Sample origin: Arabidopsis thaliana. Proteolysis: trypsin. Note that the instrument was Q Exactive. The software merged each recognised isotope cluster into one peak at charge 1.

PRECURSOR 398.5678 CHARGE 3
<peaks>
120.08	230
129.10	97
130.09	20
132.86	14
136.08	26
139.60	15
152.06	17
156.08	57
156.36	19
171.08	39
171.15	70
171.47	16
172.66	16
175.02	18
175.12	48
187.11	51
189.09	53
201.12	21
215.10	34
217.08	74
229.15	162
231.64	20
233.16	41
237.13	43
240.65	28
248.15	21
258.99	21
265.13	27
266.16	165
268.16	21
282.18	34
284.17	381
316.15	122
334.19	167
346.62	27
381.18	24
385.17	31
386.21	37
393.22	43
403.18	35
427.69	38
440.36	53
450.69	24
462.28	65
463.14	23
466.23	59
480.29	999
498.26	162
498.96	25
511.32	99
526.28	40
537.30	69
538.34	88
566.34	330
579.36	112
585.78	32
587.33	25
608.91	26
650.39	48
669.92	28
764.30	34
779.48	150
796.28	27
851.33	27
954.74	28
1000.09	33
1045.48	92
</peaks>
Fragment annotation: 284.17 y2 | 480.29 y4 | 240.65 y4++ | 579.36 y5 | 779.48 y7 | 217.08 b2 | 316.15 b3 | 129.10 y1-H2O | 130.09 y1-NH3 | 266.16 y2-H2O | 462.28 y4-H2O | 189.09 a2 | 334.19 internal-PVH
Possible sequences:
1) TDVVSLVPVHK 0.99
PTMs: none | Molecular formula: C54H92N14O16 | Theoretical neutral mass: 1192.6816 Da | Explained intensity: 47% | Bond coverage: 6 of 10 | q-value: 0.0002 | Measured neutral mass: 1192.682 Da | Order not fixed by the main ion series: T1-D2, S5-L6, P8-V9, H10-K11